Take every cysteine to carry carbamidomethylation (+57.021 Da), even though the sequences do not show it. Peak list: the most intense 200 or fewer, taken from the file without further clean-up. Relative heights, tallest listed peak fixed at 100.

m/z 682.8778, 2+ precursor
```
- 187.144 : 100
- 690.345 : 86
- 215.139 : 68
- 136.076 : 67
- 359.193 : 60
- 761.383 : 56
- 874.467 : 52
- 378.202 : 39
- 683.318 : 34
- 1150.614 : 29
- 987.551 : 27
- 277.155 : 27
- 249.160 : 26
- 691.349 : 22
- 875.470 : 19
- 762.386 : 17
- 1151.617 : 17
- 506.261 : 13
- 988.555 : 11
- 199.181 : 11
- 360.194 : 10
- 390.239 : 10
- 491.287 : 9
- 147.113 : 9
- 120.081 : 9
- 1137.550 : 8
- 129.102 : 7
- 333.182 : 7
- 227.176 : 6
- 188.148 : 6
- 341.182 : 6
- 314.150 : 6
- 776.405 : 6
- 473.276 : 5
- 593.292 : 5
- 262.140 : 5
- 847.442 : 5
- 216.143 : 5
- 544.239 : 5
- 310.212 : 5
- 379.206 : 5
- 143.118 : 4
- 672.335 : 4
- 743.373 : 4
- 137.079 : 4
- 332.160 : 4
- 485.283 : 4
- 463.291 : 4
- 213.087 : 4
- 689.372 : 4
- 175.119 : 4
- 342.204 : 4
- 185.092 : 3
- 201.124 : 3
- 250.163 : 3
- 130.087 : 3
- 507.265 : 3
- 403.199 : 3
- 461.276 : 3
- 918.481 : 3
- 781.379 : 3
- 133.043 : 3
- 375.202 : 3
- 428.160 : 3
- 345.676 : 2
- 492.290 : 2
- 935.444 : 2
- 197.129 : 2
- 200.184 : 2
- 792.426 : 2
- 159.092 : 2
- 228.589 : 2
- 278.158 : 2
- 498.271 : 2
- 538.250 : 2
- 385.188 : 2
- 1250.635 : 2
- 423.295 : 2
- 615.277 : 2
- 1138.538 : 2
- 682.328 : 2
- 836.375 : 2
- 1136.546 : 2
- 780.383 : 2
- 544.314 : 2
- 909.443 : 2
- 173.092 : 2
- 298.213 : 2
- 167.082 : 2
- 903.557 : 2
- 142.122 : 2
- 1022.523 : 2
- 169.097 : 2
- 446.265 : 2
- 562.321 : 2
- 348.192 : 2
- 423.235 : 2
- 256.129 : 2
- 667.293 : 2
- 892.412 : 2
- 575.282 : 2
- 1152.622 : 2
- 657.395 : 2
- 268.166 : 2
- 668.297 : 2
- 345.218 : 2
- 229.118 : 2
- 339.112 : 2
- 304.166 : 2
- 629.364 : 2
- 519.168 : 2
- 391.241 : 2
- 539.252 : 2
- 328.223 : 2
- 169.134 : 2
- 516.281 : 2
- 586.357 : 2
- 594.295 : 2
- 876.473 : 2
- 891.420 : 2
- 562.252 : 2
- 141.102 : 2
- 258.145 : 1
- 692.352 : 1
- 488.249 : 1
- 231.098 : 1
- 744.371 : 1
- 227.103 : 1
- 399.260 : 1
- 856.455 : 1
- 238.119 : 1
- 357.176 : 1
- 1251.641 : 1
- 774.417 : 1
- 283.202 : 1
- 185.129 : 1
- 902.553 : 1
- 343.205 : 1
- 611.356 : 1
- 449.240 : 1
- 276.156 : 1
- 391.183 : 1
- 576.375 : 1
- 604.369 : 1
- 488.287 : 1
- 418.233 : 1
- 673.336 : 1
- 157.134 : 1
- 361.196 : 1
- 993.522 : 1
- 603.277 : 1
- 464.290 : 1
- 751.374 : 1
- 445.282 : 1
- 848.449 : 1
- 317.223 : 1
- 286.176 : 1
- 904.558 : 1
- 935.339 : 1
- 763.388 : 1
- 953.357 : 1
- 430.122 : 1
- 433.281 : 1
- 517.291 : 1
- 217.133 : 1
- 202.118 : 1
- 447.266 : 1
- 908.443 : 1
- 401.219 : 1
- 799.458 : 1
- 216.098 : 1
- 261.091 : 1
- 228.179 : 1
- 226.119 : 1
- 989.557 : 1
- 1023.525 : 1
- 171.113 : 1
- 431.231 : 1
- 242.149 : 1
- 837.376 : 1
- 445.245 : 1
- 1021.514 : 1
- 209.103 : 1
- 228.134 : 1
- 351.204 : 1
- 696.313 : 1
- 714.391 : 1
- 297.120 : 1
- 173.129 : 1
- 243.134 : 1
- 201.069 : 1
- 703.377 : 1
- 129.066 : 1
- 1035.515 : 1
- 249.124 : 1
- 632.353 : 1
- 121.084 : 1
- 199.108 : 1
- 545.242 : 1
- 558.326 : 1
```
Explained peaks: [(120.081, "imm. F"), (121.084, "imm. F iso1"), (129.102, "y1-18"), (130.087, "y1-17"), (136.076, "imm. Y"), (137.079, "imm. Y iso1"), (141.102, "int AP-28"), (147.113, "y1"), (157.134, "int LA-28"), (167.082, "int PS-18"), (169.097, "int AP"), (185.092, "int PS"), (185.129, "int LA"), (187.144, "a2"), (188.148, "a2 iso1"), (197.129, "b2-18"), (213.087, "int PD"), (215.139, "b2"), (216.143, "b2 iso1"), (238.119, "int APS-18"), (249.160, "int LY-28"), (250.163, "int LY-28 iso1"), (256.129, "int APS"), (262.140, "y2"), (277.155, "int LY"), (278.158, "int LY iso1"), (298.213, "int LLA"), (314.150, "int PSF-18"), (332.160, "int PSF"), (341.182, "y3-18"), (345.676, "y6(2+)"), (359.193, "y3"), (360.194, "y3 iso1"), (361.196, "y3 iso2"), (378.202, "b3"), (379.206, "b3 iso1"), (390.239, "int LYL"), (391.241, "int LYL iso1"), (403.199, "int APSF"), (461.276, "int YLLA"), (463.291, "a4"), (464.290, "a4 iso1"), (473.276, "b4-18"), (488.249, "y4-18"), (491.287, "b4"), (492.290, "b4 iso1"), (506.261, "y4"), (507.265, "y4 iso1"), (544.239, "int PSFPD"), (545.242, "int PSFPD iso1"), (575.282, "y5-18"), (576.375, "a5"), (586.357, "b5-18"), (593.292, "y5"), (594.295, "y5 iso1"), (604.369, "b5"), (632.353, "y11(2+)"), (657.395, "b6-18"), (672.335, "y6-18"), (673.336, "y6-18 iso1"), (690.345, "y6"), (691.349, "y6 iso1"), (692.352, "y6 iso2"), (743.373, "y7-18"), (744.371, "y7-18 iso1"), (761.383, "y7"), (762.386, "y7 iso1"), (763.388, "y7 iso2"), (856.455, "y8-18"), (874.467, "y8"), (875.470, "y8 iso1"), (876.473, "y8 iso2"), (987.551, "y9"), (988.555, "y9 iso1"), (989.557, "y9 iso2"), (1150.614, "y10"), (1151.617, "y10 iso1"), (1152.622, "y10 iso2")]
Rank 1: TLYLLAPSFPDK
Probability correct: 0.99
Modified residues: none
Formula: C66H101N13O18
Calculated mass: 1363.7388 Da
Mass error: +1.7 ppm
Backbone bonds with an ion: 11 of 11
Protein match: Citron Rho-interacting kinase (CIT, O14578)
Observed mass: 1363.741 Da
Probable co-eluting peptide: ILDLQLEFDEK, charge 2, m/z 681.86; its peaks: b2 227.176, y2 276.156, b3 342.204, y3 391.183, y4 538.250, y5 667.293, y6 780.383, y7 908.443, y8 1021.514, y9 1136.546

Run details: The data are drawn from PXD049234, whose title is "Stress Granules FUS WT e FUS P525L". The sample under study is from Homo sapiens. Digestion of the proteins employed trypsin. The instrument in this experiment was Orbitrap Exploris 480; ions were fragmented by HCD.